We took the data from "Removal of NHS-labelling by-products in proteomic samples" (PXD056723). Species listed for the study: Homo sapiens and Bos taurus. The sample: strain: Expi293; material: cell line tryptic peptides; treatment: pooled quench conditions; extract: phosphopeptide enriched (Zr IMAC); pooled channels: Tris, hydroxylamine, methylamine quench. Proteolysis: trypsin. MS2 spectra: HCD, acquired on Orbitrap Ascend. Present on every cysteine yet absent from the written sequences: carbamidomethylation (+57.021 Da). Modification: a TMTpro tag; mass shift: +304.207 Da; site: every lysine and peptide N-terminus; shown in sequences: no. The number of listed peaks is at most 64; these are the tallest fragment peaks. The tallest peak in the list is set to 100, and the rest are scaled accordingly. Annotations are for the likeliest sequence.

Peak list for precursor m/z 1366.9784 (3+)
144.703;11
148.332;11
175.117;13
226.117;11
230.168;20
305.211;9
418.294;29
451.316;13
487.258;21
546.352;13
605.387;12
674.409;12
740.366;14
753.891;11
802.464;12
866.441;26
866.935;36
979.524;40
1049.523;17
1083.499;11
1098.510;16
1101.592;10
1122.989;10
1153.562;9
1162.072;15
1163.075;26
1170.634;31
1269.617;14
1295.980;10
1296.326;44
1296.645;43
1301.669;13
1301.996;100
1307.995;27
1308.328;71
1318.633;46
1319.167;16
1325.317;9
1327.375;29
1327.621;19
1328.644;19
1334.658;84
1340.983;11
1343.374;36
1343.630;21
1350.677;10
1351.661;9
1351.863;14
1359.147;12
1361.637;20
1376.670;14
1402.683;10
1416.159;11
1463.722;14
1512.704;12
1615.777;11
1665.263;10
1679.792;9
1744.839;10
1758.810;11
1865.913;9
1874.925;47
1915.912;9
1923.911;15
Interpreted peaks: 175.117 (y_1), 487.258 (y_4), 866.441 (y_7), 979.524 (y_8), 1350.677 (y_11), 753.891 (y_12 2+), 1416.159 (y_25 2+), 418.294 (b_1), 546.352 (b_2), 674.409 (b_3), 802.464 (b_5), 1162.072 (y_21-H3PO4 2+), 1318.633 (y_24-H3PO4 2+), 1170.634 (b_9-H3PO4), 1758.810 (b_14-NH3), 226.117 (internal-PGA), 305.211 (intact tag)
Rank 1: LQQGAGLES[+79.9663]PQGQPEPGAAS[+79.9663]PQRQQDLHLESPQR [very likely]
Monoisotopic mass: 4097.9282 Da
Error: -3.6 ppm
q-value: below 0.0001
Protein match: Coiled-coil domain-containing protein 86 (CCDC86, Q9H6F5)
Residues: 72-105
Observed mass: 4097.913 Da
Order not fixed by the main ion series: G4-A5, G6-S9, P10-Q22, Q24-D26, H28-E30, S31-Q33